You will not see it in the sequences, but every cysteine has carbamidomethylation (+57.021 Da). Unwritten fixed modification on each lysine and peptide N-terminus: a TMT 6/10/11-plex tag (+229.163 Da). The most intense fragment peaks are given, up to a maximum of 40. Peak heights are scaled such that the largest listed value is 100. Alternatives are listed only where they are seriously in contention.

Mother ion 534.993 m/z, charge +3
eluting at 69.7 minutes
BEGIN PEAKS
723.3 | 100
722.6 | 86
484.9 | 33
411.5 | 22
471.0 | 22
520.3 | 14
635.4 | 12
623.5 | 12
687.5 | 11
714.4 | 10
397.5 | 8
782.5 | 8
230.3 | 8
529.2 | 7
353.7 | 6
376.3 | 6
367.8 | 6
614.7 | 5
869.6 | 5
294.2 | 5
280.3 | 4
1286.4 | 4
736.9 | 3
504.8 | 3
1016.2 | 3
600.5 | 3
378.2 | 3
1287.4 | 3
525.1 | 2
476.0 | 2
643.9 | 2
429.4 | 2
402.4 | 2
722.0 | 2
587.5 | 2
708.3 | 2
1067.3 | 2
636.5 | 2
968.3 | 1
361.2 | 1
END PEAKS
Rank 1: KFSFVCK 99%
Mods: only the fixed ones
Labelled peaks:
- 294.2: b1++
- 367.8: b2++
- 376.3: y1
- 411.5: b3++
- 476.0: b4-H2O++
- 484.9: b4++
- 529.2: p-H2O+++
- 587.5: b1
- 614.7: b6++
- 635.4: y3
- 636.5: y3 isotope
- 782.5: y4
- 869.6: y5

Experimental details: Source organism: Homo sapiens. The sample: run type: fraction series; material: hiPSC-derived pancreatic endocrine cells and adult pancreatic islets (mixed in TMT pool); extract: basic pH reversed-phase peptide fraction. The peptides come from proteins digested with trypsin. Acquisition details: instrument Orbitrap Fusion, fragmentation CID. The fragment scans are low resolution (about ±0.5 m/z).